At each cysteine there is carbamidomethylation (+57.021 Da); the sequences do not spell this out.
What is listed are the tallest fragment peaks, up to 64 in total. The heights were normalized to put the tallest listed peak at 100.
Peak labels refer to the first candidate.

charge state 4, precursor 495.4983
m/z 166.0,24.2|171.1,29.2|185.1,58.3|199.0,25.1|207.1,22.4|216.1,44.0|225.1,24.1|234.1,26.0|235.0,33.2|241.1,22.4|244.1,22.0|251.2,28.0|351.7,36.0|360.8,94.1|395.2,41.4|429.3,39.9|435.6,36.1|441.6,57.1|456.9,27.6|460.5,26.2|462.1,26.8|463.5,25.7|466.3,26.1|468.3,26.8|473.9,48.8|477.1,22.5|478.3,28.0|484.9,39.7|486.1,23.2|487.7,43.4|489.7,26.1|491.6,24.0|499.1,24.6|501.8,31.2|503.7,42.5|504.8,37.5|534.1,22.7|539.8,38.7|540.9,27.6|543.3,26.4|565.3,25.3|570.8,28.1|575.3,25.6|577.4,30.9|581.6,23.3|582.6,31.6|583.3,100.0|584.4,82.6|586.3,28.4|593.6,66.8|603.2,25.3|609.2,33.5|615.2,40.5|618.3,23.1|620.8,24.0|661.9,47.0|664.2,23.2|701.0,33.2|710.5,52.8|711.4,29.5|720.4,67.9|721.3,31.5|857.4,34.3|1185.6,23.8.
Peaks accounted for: 185.1 y1 +R(+10.01), 395.2 y3 +PI, 583.3 y5 +ST, 720.4 y6 +H, 360.8 y6^2, 857.4 y7 +H, 429.3 y7^2, 1185.6 y10 +SQI, 593.6 y10^2, 661.9 y11^2 +H, 710.5 y12^2 +P, 473.9 y12^3, 216.1 b2 +TN, 466.3 b12^3, 478.3 y4-18, 565.3 y5-18, 199.0 b2-17, 441.6 b8^2 or y11^3, 721.3 y6 iso1
Best candidate: TNEQSPHSQIHHSTPIR(+10.01)
Probability: 99%
Mods: a heavy SILAC label on R17
Calculated mass: 1977.9645 Da
Intensity explained: 40%
Bond coverage: 9 of 16
From protein: DNA-binding protein SATB2 (SATB2, Q9UPW6)
Neutral mass: 1977.964 Da
Order not shown by the fragments: T1-N2, E3-S5, S8-I10, S13-T14, P15-I16

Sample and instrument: Material from Homo sapiens was analysed. These spectra were measured on Orbitrap Fusion. Low-resolution MS/MS; allow 0.5 m/z on fragment masses.